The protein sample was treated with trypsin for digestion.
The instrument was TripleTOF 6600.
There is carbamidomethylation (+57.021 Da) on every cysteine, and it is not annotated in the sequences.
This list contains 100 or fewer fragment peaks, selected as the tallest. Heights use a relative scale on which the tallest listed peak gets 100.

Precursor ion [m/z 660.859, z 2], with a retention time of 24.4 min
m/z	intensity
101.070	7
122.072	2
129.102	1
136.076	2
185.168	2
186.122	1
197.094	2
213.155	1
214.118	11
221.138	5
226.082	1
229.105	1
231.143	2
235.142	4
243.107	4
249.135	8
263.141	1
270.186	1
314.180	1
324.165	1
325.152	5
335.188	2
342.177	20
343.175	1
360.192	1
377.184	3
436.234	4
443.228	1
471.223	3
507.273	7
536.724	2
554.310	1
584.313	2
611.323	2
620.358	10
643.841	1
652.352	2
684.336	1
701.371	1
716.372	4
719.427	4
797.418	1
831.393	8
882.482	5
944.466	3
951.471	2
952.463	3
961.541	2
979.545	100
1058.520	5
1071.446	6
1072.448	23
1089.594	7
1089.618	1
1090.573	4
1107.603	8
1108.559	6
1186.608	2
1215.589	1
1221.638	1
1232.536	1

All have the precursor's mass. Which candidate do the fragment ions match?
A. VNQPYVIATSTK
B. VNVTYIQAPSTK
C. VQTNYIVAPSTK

Choice A, VNQPYVIATSTK.

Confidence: very high, 99%
Peak annotations: 979.55 [y9+], 342.18 [b3+], 214.12 [b2+], 620.36 [y6+], 1107.60 [y10+], 101.07 [Q immonium], 507.27 [y5+], 1089.59 [y10-H2O+], 325.15 [b3-NH3+], 882.48 [y8+], 1090.57 [y10-NH3+], 436.23 [y4+], 243.11 [NQ internal], 719.43 [y7+], 136.08 [Y immonium], 961.54 [y9-H2O+], 197.09 [b2-NH3+], 335.19 [y3+], 611.32 [y11++], 652.35 [parent-NH3++], 1221.64 [y11+], 314.18 [a3+], 554.31 [y10++], 684.34 [b6-NH3+], 324.17 [b3-H2O+], 360.19 [PYV internal], 797.42 [b7-NH3+], 701.37 [b6+], 129.10 [y1-H2O+], 186.12 [a2+]